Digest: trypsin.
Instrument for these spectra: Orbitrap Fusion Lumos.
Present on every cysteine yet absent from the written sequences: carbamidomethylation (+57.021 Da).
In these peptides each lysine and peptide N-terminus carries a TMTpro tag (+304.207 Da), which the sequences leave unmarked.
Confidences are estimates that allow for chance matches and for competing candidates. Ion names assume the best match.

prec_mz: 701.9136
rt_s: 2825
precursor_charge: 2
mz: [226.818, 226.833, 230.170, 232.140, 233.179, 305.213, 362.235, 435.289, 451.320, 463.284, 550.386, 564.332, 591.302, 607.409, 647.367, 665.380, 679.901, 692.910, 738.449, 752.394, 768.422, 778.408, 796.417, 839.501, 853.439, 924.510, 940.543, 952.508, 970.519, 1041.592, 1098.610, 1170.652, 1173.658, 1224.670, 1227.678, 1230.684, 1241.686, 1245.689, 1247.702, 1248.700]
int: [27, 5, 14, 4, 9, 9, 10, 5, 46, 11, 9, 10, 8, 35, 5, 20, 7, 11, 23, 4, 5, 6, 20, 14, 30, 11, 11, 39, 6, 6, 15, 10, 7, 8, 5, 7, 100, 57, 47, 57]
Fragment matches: 305.213 = intact tag | 362.235 = b1+ | 435.289 = a2+ | 451.320 = y1+ | 463.284 = b2+ | 550.386 = y2+ | 564.332 = b3+ | 607.409 = y3+ | 647.367 = b4-H2O+ | 665.380 = b4+ | 692.910 = precursor-H2O++ | 738.449 = y4+ | 768.422 = a5+ | 778.408 = b5-H2O+ | 796.417 = b5+ | 839.501 = y5+ | 853.439 = b6+ | 924.510 = a7+ | 940.543 = y6+ | 952.508 = b7+ | 1041.592 = y7+
Sequence: GTTTMGVK
Certainty: 0.99
PTMs: only the fixed ones
Chemical formula: C48[13C]14H109N11[15N]4O18S
Error: -1.4 ppm
Bond coverage: 7 of 7
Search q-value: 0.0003
Stretches of unproven order: none